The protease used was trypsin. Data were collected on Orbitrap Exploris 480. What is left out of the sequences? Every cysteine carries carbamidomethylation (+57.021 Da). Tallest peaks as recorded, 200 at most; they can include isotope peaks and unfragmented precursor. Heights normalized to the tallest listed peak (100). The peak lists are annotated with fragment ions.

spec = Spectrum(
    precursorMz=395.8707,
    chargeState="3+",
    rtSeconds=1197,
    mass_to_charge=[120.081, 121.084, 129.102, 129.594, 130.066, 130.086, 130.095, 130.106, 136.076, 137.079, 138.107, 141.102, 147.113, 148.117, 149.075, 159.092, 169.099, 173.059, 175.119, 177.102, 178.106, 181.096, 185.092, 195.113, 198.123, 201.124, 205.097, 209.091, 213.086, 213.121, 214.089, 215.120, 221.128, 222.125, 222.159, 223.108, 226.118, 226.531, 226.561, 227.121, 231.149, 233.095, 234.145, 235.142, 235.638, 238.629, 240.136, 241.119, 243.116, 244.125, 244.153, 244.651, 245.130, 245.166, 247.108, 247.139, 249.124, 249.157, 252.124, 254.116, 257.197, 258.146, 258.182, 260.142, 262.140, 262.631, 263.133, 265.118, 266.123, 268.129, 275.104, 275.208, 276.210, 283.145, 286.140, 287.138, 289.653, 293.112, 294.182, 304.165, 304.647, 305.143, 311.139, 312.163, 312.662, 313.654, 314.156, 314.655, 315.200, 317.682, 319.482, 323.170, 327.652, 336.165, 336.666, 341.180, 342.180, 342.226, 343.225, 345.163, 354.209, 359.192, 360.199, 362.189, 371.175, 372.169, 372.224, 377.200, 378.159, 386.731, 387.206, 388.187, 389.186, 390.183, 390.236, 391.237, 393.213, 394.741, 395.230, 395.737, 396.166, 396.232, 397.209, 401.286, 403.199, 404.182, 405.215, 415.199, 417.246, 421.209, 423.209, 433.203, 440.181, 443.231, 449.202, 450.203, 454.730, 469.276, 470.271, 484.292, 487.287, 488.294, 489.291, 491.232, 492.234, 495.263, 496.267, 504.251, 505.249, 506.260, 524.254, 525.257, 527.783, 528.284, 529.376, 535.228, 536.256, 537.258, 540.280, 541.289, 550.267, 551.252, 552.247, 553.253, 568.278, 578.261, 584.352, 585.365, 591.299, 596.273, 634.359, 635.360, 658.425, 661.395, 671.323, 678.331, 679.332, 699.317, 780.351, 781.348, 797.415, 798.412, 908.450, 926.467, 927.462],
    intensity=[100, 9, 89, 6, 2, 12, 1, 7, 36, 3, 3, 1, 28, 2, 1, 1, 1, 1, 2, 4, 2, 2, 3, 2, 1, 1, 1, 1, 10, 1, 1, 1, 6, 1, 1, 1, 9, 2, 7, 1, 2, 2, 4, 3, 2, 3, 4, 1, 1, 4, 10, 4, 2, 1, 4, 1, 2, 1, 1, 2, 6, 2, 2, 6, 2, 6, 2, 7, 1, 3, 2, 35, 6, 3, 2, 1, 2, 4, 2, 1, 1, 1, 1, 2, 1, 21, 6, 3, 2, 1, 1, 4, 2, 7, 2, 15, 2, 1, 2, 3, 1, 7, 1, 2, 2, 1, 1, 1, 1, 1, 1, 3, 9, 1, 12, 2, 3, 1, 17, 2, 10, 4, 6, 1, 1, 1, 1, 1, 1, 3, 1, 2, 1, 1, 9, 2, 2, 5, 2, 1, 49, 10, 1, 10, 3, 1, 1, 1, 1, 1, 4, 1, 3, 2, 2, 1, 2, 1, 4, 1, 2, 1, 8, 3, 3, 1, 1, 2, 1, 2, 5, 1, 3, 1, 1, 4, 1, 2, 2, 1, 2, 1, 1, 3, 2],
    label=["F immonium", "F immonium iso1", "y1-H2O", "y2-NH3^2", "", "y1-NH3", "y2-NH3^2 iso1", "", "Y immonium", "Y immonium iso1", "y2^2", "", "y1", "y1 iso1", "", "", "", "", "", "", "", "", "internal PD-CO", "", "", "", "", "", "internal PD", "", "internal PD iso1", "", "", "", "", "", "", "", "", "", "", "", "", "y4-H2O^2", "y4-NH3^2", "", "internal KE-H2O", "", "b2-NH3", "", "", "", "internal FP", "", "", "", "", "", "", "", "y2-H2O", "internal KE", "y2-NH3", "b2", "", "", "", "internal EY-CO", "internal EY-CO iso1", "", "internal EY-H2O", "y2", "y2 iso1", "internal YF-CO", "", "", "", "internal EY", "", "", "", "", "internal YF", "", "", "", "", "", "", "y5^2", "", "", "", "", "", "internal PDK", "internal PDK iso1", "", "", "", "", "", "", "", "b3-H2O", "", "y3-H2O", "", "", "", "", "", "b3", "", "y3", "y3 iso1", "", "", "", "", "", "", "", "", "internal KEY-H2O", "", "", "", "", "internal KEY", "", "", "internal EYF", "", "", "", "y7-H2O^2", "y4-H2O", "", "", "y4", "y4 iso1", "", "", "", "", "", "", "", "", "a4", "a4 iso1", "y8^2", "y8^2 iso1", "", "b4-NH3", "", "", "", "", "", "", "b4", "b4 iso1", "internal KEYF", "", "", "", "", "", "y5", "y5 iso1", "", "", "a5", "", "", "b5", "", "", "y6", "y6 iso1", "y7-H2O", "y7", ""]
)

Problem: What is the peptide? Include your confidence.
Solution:
#1 MKEYFPDKK [99%]

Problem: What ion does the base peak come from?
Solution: Ion: F immonium. m/z: 120.081. Corresponds to the immonium ion of phenylalanine.

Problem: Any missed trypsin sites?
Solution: Missed cleavage count: 2; located after K2 and K8.

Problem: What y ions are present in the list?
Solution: y1, y2, y3, y4, y5, y6, y7 and y8.